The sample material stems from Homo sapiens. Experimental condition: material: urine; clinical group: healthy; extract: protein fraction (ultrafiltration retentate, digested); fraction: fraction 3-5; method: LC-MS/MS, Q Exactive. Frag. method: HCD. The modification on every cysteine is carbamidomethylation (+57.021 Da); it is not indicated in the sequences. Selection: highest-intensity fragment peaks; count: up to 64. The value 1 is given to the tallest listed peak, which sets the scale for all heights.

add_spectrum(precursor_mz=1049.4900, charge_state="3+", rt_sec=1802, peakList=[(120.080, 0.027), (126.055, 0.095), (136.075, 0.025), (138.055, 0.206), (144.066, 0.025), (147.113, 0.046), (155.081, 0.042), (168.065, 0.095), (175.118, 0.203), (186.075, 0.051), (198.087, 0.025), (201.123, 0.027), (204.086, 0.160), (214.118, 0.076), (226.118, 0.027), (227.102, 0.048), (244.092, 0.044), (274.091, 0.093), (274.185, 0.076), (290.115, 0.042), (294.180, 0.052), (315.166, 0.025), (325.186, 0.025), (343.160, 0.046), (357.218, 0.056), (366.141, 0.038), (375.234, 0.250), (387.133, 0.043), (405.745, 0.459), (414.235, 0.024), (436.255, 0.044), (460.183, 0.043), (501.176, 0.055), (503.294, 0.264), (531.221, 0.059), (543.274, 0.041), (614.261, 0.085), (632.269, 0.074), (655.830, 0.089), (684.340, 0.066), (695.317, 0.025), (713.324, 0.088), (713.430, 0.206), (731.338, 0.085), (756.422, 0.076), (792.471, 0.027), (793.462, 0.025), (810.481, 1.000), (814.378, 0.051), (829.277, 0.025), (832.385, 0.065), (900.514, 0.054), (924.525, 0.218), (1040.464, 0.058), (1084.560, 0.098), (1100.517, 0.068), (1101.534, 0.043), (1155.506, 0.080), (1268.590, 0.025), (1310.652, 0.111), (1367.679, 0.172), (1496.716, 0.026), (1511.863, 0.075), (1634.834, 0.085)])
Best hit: SAMSTATVTVNVEDQDEGPECNPPIQTVR as its M+1 isotope
Estimated probability: 0.90
Alternatives: none
Modified residues: only the fixed ones
Formula: C128H209N37O51S2
Calculated monoisotopic mass: 3144.4340 Da
Explained intensity: 69%
Bonds covered: 12 of 28
Precursor neutral mass: 3145.448 Da (M+1 peak)
Ion assignments: int. GP (155.081), y1 (175.118), int. TV (201.123), int. VN (214.118), int. PE (227.102), int. DQ (244.092), y2 (274.185), b3 (290.115), int. TVN (315.166), int. NVE (343.160), y6++ (357.218), y3 (375.234), int. PEC (387.133), y7++ (405.745), int. VTVN (414.235), int. PPIQ (436.255), b5-H2O (460.183), int. PECN (501.176), y4 (503.294), b6-H2O (531.221), b7-H2O (632.269), y11++ (655.830), y12++ (684.340), y6 (713.430), b8-H2O (731.338), y7-H2O (792.471), y7-NH3 (793.462), y7 (810.481), b9-H2O (832.385), y8 (924.525), y9 (1084.560), y11 (1310.652), y12 (1367.679), y13 (1496.716)